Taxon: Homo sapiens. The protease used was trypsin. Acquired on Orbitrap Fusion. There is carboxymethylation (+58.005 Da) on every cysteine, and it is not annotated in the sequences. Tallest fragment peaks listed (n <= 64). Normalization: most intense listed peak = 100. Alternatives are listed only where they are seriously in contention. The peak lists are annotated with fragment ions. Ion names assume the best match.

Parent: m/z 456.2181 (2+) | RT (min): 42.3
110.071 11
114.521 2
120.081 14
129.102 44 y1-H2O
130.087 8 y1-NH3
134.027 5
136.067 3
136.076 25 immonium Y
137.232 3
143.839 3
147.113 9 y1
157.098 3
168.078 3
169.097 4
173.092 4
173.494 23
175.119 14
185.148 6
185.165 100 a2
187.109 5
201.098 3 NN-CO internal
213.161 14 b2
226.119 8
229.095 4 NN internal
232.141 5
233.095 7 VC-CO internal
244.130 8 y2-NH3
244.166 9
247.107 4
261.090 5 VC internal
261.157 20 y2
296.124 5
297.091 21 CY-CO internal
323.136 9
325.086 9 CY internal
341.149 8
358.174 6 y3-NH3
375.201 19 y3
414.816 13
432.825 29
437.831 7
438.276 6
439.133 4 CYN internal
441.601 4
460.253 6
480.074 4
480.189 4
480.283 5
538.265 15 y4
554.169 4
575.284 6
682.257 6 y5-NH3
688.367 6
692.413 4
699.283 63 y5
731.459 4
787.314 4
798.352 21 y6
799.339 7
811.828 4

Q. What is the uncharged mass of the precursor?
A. The calculation (m/z − 1.00728) × 2 returns 910.422 Da.

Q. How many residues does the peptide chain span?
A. It has 7 residues.

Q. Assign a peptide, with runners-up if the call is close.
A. LVCYNNK
ID confidence: 99%

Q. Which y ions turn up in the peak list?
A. y1, y2, y3, y4, y5 and y6.

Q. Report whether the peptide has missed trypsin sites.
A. Missed sites: 0.